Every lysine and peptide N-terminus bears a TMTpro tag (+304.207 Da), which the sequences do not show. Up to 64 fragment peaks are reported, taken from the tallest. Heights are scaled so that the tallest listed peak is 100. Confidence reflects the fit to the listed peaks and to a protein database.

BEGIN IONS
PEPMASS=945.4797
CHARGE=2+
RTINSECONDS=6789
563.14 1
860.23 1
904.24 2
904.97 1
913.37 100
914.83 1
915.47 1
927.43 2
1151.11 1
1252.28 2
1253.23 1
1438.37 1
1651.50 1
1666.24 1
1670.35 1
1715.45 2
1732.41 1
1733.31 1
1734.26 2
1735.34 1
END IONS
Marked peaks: nothing assigned
Assignment: M[Oxidation]SVTYQALLSGEDR
Conf.: fairly high
Chemical formula: C74[13C]7H133N19[15N]2O28S
Theoretical neutral mass: 1888.9525 Da
Precursor error: -4.1 ppm
Matched intensity: 0%
Cleavages seen: 0 of 13
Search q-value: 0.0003
Protein match: Gene 33 protein (33, P06226)
Residues: 84-97
Organism: Bacillus phage
Stretches of unproven order: M1-R14

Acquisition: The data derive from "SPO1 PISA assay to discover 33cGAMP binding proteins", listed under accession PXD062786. Biological source: Bacillus phage SPO1. Sample details: material: phage-infected cell lysate; extract: soluble protein after heat treatment (PISA); multiplexed conditions: buffer control, 3′3′-cGAMP 200 µM, 3′3′-cGG 200 µM; heat gradient 48–58 °C. Enzymatic digestion was performed using trypsin. For these measurements the instrument was Orbitrap Eclipse and fragmentation was done by CID. Expect fragment mass errors of up to 0.5 m/z.